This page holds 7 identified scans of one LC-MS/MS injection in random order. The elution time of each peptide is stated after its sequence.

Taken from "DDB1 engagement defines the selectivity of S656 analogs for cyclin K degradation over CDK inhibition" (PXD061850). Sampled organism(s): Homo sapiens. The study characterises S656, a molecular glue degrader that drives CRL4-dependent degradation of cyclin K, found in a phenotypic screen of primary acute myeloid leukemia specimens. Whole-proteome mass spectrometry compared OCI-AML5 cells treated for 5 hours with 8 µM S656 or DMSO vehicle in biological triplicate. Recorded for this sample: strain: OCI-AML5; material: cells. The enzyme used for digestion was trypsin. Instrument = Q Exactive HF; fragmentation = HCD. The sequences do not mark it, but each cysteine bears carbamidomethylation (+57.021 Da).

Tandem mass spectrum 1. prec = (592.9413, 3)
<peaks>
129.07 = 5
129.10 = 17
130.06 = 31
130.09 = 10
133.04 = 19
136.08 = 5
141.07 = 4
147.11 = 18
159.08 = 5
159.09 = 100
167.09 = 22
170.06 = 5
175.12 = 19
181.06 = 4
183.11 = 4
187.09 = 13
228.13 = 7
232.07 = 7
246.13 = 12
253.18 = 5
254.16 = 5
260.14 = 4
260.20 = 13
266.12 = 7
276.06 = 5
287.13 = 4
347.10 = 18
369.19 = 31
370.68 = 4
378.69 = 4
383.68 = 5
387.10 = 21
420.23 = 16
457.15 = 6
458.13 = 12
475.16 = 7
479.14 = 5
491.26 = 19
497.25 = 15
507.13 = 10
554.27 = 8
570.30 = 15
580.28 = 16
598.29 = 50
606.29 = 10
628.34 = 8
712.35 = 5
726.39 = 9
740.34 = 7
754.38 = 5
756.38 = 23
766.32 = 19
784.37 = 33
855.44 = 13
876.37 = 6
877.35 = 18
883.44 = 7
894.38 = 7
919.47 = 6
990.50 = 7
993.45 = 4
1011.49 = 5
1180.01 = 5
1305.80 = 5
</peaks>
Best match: RPDQTWVQCDACLK
Conf.: confident, 99%
Also possible: -
Ions assigned: {"imm. W": 159.09, "b5+": 598.29, "b6+": 784.37, "b3+": 369.19, "a6+": 756.38, "y6+": 766.32, "y4+": 491.26, "imm. C(cam)": 133.04, "internal CDA": 347.10, "y7-NH3+": 877.35, "y1+": 147.11, "y1-H2O+": 129.10, "y3+": 420.23, "b5-H2O+": 580.28, "a5+": 570.30, "b4+": 497.25, "a7+": 855.44, "y2+": 260.20, "y1-NH3+": 130.09, "y5+": 606.29, "internal CDAC": 507.13, "internal QCDA": 475.16, "b7+": 883.44, "internal VQ": 228.13, "y7+": 894.38, "internal AC": 232.07, "y7-H2O+": 876.37, "b8+": 1011.49, "b6-H2O++": 383.68, "b2+": 254.16, "internal CD": 276.06, "y8+": 993.45}
Retention time: 60.8 min

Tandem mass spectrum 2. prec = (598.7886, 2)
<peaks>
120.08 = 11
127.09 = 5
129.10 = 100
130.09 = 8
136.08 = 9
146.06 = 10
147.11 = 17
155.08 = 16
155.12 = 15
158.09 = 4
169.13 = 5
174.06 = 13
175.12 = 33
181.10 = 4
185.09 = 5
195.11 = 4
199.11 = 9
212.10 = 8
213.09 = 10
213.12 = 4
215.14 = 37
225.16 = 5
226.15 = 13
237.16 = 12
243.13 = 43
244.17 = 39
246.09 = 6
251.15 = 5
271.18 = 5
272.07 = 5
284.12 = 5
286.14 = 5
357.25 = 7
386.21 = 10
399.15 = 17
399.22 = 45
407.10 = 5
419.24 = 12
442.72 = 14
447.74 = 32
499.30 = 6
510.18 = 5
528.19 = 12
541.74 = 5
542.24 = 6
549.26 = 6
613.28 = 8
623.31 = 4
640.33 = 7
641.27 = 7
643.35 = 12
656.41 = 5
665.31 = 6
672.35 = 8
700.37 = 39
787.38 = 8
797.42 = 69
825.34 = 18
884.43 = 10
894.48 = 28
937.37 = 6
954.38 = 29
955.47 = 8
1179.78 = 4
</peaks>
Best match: [Acetyl]-MEPPGGSLGPGR
Conf.: confident, 99%
Also possible: -
Ions assigned: {"y9+": 797.42, "y9++": 399.22, "y8+": 700.37, "y1+": 175.12, "y10++": 447.74, "y10+": 894.48, "b1+": 174.06, "y7+": 643.35, "y4+": 386.21, "a1+": 146.06, "internal PGG": 212.10, "y5+": 499.30, "y1-NH3+": 158.09}
Probable second peptide in the scan: LEAPDADELPK (2+, m/z 599.30): y1+ 147.11, b2+ 243.13, y2+ 244.17, y3+ 357.25, y6+ 672.35, y7+ 787.38, y8+ 884.43, y9+ 955.47
Retention time: 59.8 min

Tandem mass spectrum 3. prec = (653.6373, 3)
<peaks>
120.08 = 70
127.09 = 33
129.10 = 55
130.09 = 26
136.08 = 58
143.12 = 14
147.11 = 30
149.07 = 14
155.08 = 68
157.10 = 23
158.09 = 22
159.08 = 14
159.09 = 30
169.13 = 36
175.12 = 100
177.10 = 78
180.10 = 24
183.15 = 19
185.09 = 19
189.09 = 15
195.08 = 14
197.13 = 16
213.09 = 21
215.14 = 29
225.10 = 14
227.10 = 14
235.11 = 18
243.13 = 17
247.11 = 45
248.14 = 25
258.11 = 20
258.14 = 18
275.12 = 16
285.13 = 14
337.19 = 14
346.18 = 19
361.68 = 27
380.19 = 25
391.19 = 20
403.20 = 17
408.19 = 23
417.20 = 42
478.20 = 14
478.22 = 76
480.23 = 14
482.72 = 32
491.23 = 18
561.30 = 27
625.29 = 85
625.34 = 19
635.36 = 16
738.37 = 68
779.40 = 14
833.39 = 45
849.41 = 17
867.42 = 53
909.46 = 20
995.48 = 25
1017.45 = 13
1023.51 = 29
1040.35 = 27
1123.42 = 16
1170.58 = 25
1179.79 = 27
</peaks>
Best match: LEHHSTQMQELFSSER
Conf.: confident, 99%
Also possible: -
Ions assigned: {"y1+": 175.12, "y5+": 625.29, "y4+": 478.22, "imm. F": 120.08, "y6+": 738.37, "y7+": 867.42, "b7+": 833.39, "b7++": 417.20, "b8++": 482.72, "a2+": 215.14, "b3+": 380.19, "y8+": 995.48, "b7-H2O++": 408.19, "y1-NH3+": 158.09, "y3+": 391.19, "y7-H2O+": 849.41, "b2+": 243.13}
Retention time: 68.6 min

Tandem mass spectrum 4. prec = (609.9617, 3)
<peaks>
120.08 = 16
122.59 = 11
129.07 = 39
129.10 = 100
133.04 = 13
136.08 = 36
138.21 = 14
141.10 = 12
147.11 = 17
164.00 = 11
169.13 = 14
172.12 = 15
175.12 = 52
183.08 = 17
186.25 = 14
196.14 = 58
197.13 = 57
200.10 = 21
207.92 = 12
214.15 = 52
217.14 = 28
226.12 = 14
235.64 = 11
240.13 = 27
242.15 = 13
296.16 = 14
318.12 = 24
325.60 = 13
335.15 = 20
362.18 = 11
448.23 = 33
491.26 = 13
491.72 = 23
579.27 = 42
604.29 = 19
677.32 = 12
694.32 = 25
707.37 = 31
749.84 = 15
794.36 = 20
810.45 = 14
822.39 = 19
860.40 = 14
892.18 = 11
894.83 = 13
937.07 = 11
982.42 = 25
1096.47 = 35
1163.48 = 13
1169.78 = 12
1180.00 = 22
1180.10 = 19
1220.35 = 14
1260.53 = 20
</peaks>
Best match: QLAQKYNCDKMICR
Conf.: confident, 99%
Also possible: -
Ions assigned: {"y1+": 175.12, "a2+": 214.15, "y4+": 579.27, "imm. Y": 136.08, "y8+": 1096.47, "y3+": 448.23, "y5+": 707.37, "y10++": 694.32, "y7+": 982.42, "y2-NH3+": 318.12, "y7++": 491.72, "y2+": 335.15, "y6+": 822.39, "y11-NH3++": 749.84, "b3-NH3+": 296.16, "imm. C(cam)": 133.04, "b2+": 242.15, "internal AQKY": 491.26}
Retention time: 39.5 min

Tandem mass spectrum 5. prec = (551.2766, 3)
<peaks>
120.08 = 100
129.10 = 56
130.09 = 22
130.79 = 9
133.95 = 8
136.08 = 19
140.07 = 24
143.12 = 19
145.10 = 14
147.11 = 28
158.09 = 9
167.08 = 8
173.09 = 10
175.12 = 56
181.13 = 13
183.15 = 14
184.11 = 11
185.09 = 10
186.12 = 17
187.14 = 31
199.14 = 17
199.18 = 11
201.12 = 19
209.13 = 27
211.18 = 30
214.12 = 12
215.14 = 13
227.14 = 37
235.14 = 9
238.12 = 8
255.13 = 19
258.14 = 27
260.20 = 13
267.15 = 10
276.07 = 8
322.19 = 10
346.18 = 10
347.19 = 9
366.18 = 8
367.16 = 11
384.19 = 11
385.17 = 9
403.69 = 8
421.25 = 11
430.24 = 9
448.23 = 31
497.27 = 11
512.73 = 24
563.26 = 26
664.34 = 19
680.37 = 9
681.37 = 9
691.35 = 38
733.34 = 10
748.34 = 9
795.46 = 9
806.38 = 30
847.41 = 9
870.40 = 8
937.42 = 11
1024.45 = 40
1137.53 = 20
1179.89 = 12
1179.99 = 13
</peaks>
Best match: QTATILSMDKDCLR
Conf.: confident, 99%
Also possible: -
Ions assigned: {"y1+": 175.12, "y8+": 1024.45, "y5+": 691.35, "y3+": 448.23, "y6+": 806.38, "y4+": 563.26, "y8++": 512.73, "y9+": 1137.53, "b5-H2O+": 497.27, "y7+": 937.42, "b4-H2O+": 384.19, "y5++": 346.18, "y1-NH3+": 158.09, "b4-NH3+": 385.17, "y6++": 403.69}
Retention time: 74.8 min

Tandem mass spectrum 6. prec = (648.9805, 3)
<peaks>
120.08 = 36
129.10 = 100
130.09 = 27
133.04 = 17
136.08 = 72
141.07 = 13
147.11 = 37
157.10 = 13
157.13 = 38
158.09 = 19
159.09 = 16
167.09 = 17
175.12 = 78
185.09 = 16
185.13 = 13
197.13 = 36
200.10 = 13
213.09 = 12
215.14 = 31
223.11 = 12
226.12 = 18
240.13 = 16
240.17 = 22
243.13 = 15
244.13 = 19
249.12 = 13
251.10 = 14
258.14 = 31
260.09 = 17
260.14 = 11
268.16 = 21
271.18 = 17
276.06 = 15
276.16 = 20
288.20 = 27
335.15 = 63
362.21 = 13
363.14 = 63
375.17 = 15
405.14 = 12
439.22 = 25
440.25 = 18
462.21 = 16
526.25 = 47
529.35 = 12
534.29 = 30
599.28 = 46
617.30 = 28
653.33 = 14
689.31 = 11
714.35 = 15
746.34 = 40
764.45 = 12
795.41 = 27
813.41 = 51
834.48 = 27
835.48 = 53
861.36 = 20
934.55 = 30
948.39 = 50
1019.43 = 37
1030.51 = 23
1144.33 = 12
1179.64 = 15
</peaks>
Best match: ELMKDPVIASDGYSYEK
Conf.: confident, 99%
Also possible: -
Ions assigned: {"y1-H2O+": 129.10, "imm. Y": 136.08, "b7+": 813.41, "y8+": 948.39, "y4+": 526.25, "b5-H2O+": 599.28, "y6+": 746.34, "y1+": 147.11, "y9+": 1019.43, "a2+": 215.14, "y2-H2O+": 258.14, "b5+": 617.30, "y1-NH3+": 130.09, "b7-H2O+": 795.41, "y3+": 439.22, "y2+": 276.16, "y7+": 861.36, "internal KDPV": 440.25, "internal SDG": 260.09, "b6+": 714.35, "b2+": 243.13, "internal MKD": 375.17, "y5+": 689.31}
Retention time: 71.0 min

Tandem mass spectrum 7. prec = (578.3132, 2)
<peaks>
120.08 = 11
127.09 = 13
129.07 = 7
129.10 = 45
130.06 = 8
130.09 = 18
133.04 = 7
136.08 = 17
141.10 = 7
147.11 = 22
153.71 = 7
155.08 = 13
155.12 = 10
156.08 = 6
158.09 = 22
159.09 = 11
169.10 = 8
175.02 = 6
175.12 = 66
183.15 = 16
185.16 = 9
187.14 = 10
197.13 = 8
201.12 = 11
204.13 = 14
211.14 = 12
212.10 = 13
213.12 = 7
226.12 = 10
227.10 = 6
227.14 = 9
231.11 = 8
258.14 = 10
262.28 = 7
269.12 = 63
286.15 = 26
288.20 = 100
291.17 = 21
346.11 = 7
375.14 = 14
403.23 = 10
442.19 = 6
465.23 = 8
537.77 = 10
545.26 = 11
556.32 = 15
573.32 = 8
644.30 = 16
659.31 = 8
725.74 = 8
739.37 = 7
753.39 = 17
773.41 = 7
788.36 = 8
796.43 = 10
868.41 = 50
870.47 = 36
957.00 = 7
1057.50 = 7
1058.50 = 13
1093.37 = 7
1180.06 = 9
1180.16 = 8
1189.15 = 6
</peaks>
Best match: ERPLAADDLR
Conf.: probable, 90%
Also possible: -
Ions assigned: {"y2+": 288.20, "y1+": 175.12, "b2-NH3+": 269.12, "b8+": 868.41, "y8+": 870.47, "b2+": 286.15, "y1-NH3+": 158.09, "b7+": 753.39, "internal PL-CO": 183.15, "internal PL": 211.14, "y3+": 403.23, "y7+": 773.41}
Retention time: 41.4 min